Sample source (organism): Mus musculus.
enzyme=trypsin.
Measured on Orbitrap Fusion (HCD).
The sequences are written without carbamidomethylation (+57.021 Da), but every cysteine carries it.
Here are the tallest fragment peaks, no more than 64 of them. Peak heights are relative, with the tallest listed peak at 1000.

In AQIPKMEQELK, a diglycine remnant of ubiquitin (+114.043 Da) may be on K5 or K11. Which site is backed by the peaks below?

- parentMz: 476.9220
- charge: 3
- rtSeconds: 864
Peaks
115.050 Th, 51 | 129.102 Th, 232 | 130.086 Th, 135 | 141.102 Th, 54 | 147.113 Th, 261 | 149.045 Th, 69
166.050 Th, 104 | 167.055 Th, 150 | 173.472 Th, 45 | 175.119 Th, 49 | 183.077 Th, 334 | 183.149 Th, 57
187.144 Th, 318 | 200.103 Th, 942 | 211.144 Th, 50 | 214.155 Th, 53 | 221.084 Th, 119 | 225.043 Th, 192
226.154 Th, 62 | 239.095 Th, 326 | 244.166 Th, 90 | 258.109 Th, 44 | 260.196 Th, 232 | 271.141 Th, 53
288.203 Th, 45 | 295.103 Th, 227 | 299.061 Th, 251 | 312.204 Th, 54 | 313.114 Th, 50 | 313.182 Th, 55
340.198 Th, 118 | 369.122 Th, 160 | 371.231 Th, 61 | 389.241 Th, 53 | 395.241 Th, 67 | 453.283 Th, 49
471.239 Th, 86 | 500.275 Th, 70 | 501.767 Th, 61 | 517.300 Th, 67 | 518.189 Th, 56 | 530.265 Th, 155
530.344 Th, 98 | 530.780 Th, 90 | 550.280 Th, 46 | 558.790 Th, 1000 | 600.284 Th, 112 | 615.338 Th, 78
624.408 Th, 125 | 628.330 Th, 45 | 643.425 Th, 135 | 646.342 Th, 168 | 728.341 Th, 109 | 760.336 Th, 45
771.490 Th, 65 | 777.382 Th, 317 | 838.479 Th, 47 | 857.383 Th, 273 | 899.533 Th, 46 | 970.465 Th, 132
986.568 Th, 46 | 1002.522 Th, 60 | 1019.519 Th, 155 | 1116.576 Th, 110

The fragment evidence, y1 at 147.113, y2 at 260.196 and y6 at 777.382, agrees with K5 but not with K11. AQIPK(+114.04)MEQELK, modified at K5.

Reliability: 99%
Interpreted peaks: 558.790 (y8^2+), 200.103 (b2), 183.077 (b2-17), 777.382 (y6), 857.383 (int. PK(+114.04)MEQE), 147.113 (y1), 129.102 (y1-18), 260.196 (y2), 646.342 (y5), 1019.519 (y7), 130.086 (y1-17), 340.198 (int. PK(+114.04)), 600.284 (int. PK(+114.04)ME), 1116.576 (y8), 728.341 (int. PK(+114.04)MEQ), 471.239 (int. PK(+114.04)M), 615.338 (y9^2+), 500.275 (y4-17), 517.300 (y4), 371.231 (y3-18), 183.149 (int. IP-28), 518.189 (int. MEQE), 313.182 (b3), 312.204 (int. PK(+114.04)-28), 389.241 (y3), 211.144 (int. IP), 453.283 (int. IPK(+114.04)), 550.280 (y8-17^2+), 628.330 (y5-18), 258.109 (int. EQ)